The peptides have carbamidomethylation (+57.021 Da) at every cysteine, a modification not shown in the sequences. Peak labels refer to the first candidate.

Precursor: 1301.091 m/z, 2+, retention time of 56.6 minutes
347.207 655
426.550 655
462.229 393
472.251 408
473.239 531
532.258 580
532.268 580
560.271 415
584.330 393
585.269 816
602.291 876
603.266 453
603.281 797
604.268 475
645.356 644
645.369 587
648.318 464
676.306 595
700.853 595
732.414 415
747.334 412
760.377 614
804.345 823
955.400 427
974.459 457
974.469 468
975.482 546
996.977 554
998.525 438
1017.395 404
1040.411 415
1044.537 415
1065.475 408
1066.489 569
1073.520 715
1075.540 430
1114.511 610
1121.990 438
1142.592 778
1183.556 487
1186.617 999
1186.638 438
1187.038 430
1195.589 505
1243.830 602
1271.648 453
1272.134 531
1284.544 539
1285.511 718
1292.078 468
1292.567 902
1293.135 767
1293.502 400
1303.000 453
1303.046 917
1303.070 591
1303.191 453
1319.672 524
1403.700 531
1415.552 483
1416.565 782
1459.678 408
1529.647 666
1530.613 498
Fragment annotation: 347.21 y3 +TAR; 462.23 y4 +D; 1284.54 y11; 1415.55 y12 +M; 1065.48 y20^2; 603.28 b6; 747.33 b8 +GS; 804.35 b9 +G; 974.46 b11 +GL; 1073.52 b12 +V; 1186.62 b13 +I; 585.27 b6-18; 1292.08 p-18^2; 1292.57 p-17^2; 1416.57 y12 13C
Putative peptide: ETGAIMGSGGLVIMDESTCMVDTAR, fairly high
Chemical formula: C104H177N29O40S4
Theoretical neutral mass: 2600.1590 Da
Share of listed intensity explained: 27%
Cleavages seen: 10 of 24
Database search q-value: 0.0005
Measured neutral mass: 2600.167 Da
Order not fixed by the main ion series: E1-I5, G7-S8, G10-L11, D15-V21, T23-R25

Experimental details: Organism(s): Candidatus Lokiarchaeum ossiferum. The sample: material: formaldehyde-crosslinked cell lysate; treatment: IgG beads (control); extract: immunoprecipitation, on-bead digest. The digestion used trypsin. Instrument of acquisition: timsTOF HT.